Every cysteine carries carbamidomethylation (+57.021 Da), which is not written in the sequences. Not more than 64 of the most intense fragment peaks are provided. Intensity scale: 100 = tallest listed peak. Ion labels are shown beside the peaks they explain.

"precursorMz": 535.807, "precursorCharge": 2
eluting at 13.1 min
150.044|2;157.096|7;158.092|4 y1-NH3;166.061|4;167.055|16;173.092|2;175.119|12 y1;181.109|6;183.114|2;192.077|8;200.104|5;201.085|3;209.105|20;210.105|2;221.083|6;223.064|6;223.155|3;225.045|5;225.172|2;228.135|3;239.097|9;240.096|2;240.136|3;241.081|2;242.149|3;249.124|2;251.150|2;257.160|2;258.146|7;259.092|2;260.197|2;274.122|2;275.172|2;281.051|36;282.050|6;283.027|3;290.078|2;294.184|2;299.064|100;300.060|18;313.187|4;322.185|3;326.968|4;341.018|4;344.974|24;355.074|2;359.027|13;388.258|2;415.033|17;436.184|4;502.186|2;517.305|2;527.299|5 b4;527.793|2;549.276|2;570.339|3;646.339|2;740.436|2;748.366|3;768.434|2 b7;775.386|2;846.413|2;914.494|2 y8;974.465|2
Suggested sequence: RLEQLGAQR
ID confidence: strong, 90%
Modifications: none
Bond coverage: 4 of 8
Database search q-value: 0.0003
From protein: NADPH--cytochrome P450 reductase (POR, P16435)
Precursor neutral mass: 1069.599 Da

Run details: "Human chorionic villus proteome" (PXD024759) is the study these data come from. The analysed material came from Homo sapiens. Experimental condition: material: chorionic villus. Protease for the digest: trypsin. Note that the instrument was Q Exactive.